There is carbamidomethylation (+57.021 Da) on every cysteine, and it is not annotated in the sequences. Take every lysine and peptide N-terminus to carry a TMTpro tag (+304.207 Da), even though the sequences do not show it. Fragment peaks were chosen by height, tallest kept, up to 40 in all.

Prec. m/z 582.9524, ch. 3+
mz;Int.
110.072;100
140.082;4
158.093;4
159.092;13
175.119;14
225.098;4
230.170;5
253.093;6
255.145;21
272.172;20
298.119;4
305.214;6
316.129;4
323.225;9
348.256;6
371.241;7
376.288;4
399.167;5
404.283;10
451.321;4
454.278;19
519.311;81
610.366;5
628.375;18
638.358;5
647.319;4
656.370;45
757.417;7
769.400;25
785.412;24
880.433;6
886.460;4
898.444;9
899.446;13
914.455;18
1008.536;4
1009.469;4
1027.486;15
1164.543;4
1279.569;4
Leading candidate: VDHEEWEM(ox)VPR
Estimated confidence: near certain, 99%
PTMs: oxidation on M8; Molecular formula: C70[13C]7H116N18[15N]2O24S; Intensity explained: 89%; Cleavages seen: 9 of 10; Source protein: Starch-binding domain-containing protein 1 (STBD1, O95210); Location: 198-208; Organism: Homo sapiens; Residues whose order the peaks leave open: E7-M8
Explained peaks:
ion	m/z
H immonium	110.07
y1-NH3	158.09
W immonium	159.09
y1	175.12
int. DH-CO	225.10
int. DH	253.09
y2-NH3	255.15
y2	272.17
int. EW-H2O	298.12
intact tag	305.21
int. EW	316.13
y3	371.24
a1	376.29
b1	404.28
y4-CH4SO	454.28
b2	519.31
a3	628.38
b3-H2O	638.36
y5	647.32
b3	656.37
a4	757.42
y6-CH4SO	769.40
b4	785.41
a5	886.46
y7-CH4SO	898.44
b5	914.46
y8-CH4SO	1027.49
y9-CH4SO	1164.54
y10-CH4SO	1279.57

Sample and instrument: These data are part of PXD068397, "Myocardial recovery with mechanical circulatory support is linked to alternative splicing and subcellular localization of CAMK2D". The specimen is from Homo sapiens. Proteolytic enzyme: trypsin. MS/MS acquired on Q Exactive HF-X. Charge deconvolution was applied to those fragments whose charge was readable.